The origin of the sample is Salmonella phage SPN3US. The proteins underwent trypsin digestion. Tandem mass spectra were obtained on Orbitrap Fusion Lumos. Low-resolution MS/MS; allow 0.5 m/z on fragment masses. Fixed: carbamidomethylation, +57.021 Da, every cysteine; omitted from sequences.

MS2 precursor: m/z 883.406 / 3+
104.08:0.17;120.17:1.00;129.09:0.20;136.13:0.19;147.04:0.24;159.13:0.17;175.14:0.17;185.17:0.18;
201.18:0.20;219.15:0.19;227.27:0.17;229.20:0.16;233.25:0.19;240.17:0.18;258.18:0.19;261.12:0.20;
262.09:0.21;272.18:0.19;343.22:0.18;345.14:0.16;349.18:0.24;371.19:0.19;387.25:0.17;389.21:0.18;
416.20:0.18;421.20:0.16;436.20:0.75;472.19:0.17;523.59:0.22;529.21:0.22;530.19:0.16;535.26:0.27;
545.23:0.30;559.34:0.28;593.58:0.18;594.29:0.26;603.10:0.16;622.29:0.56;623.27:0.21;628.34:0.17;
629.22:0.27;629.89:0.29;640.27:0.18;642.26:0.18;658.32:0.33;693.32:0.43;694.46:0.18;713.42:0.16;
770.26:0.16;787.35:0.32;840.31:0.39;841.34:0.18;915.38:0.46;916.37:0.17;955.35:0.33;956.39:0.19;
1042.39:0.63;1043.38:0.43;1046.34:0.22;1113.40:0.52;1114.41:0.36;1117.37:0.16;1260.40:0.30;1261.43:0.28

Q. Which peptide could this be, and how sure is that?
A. {"ASEQELEQMASALFASDFASVSSDK": 0.99}

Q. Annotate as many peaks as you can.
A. 104.08 (immonium M); 120.17 (immonium F); 129.09 (y(1)-H2O+); 147.04 (y(1)+); 159.13 (b(2)+); 175.14 (y(3)++); 262.09 (y(2)+); 349.18 (y(3)+); 416.20 (b(4)+); 436.20 (y(4)+); 535.26 (y(5)+); 545.23 (b(5)+); 622.29 (y(6)+); 623.27 (y(6)+ isotope); 629.22 (b(12)-H2O++); 640.27 (b(6)-H2O+); 658.32 (b(6)+); 693.32 (y(7)+); 694.46 (y(7)+ isotope); 770.26 (b(7)-NH3+); 787.35 (b(7)+); 840.31 (y(8)+); 841.34 (y(8)+ isotope); 915.38 (b(8)+); 916.37 (b(8)+ isotope); 955.35 (y(9)+); 956.39 (y(9)+ isotope); 1042.39 (y(10)+); 1043.38 (y(10)+ isotope); 1046.34 (b(9)+); 1113.40 (y(11)+); 1114.41 (y(11)+ isotope); 1117.37 (b(10)+ or y(21)++); 1260.40 (y(12)+); 1261.43 (y(12)+ isotope)

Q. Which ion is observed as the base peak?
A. The ion at m/z 120.17 is immonium F, corresponding to the immonium ion of phenylalanine.

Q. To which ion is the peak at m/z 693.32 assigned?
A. The annotation at m/z 693.32 is y(7)+, which stands for the last 7 residues (ASVSSDK), charge 1+.

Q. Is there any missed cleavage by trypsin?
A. Zero.